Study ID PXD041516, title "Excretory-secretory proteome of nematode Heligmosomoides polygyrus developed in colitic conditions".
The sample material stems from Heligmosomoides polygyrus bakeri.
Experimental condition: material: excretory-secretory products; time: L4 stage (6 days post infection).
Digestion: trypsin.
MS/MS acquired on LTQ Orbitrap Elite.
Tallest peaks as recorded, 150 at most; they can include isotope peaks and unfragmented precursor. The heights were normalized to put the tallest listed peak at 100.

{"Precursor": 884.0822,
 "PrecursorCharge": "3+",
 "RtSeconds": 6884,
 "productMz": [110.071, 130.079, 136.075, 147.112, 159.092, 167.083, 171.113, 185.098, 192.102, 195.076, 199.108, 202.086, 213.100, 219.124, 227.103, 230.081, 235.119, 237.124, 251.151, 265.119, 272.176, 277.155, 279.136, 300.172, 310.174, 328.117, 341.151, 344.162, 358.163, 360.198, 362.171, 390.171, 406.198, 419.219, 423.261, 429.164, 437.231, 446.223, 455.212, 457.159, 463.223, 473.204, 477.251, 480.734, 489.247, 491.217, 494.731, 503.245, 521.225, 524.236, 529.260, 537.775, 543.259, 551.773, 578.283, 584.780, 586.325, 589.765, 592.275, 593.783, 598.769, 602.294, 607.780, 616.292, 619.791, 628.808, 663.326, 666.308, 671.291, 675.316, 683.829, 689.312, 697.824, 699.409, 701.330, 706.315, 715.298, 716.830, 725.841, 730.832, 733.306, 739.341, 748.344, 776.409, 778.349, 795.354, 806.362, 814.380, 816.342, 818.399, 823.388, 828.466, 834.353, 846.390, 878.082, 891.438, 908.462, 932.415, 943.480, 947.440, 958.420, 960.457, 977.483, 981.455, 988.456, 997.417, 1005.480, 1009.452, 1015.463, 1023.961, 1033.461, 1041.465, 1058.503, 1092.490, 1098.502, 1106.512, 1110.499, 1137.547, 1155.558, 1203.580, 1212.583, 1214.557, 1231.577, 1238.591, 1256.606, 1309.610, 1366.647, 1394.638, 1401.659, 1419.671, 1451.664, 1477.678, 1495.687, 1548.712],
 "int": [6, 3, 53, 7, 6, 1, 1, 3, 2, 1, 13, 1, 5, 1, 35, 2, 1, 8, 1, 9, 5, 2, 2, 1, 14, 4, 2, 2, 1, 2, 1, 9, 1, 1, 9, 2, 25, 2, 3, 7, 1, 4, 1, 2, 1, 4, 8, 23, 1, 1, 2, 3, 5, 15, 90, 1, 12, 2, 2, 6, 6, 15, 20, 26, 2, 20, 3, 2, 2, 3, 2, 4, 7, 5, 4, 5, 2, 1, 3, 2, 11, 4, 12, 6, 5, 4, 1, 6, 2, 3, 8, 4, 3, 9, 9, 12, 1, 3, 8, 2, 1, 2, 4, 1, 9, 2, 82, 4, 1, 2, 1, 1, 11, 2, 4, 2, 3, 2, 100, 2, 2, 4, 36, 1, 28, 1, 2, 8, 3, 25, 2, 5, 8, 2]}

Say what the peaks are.
* 147.112 = y_1 +K
* 310.174 = y_2 +Y
* 423.261 = y_3 +L
* 586.325 = y_4 +Y
* 699.409 = y_5 +L
* 943.480 = y_7 +DE
* 1058.503 = y_8 +D
* 1155.558 = y_9 +P
* 578.283 = y_9^2+
* 1256.606 = y_10 +T
* 628.808 = y_10^2+
* 1419.671 = y_11 +Y
* 1548.712 = y_12 +E
* 823.388 = y_13^2+ +P
* 300.172 = b_2 +WI
* 437.231 = b_3 +H
* 663.326 = b_5 +PE
* 776.409 = b_6 +I
* 891.438 = b_7 +D
* 446.223 = b_7^2+
* 1005.480 = b_8 +N
* 503.245 = b_8^2+
* 551.773 = b_9^2+ +P
* 1231.577 = b_10 +E
* 616.292 = b_10^2+
* 1394.638 = b_11 +Y
* 697.824 = b_11^2+
* 1495.687 = b_12 +T
* 748.344 = b_12^2+
* 1137.547 = y_9-H2O
* 1238.591 = y_10-H2O
* 1401.659 = y_11-H2O
* 701.330 = y_11-H2O^2+
* 814.380 = y_13-H2O^2+
* 1098.502 = y_18-H2O^2+
* 419.219 = b_3-H2O
* 988.456 = b_8-NH3
* 494.731 = b_8-NH3^2+
* 543.259 = b_9-NH3^2+
* 1214.557 = b_10-NH3
* 607.780 = b_10-NH3^2+
* 689.312 = b_11-NH3^2+
* 1477.678 = b_12-H2O
* 739.341 = b_12-H2O^2+
* 1023.961 = b_17-H2O^2+
* 272.176 = a_2
* 977.483 = a_8
* 1203.580 = a_10
* 1366.647 = a_11
* 878.082 = precursor-H2O^3+
* 171.113 = internal TP-CO
* 199.108 = internal TP
* 227.103 = internal PE
* 235.119 = internal HP
* 237.124 = internal YT-CO
* 251.151 = internal IH
* 265.119 = internal YT
* 277.155 = internal LY
* 328.117 = internal PDD
* 344.162 = internal YTP-H2O
* 358.163 = internal EID
* 362.171 = internal YTP
* 406.198 = internal ELY
* 429.164 = internal TPDD
* 455.212 = internal PEID
* 457.159 = internal PDDE
* 491.217 = internal PEYT
* 521.225 = internal DELY
* 666.308 = internal PEIDNP
* 733.306 = internal PDDELY
* 110.071 = imm. H
* 136.075 = imm. Y
* 159.092 = imm. W

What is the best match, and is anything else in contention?
WIHPEIDNPEYTPDDELYLYK (firm)

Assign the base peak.
The peak at m/z 1155.558 is y_9: the last 9 residues (PDDELYLYK), charge 1+.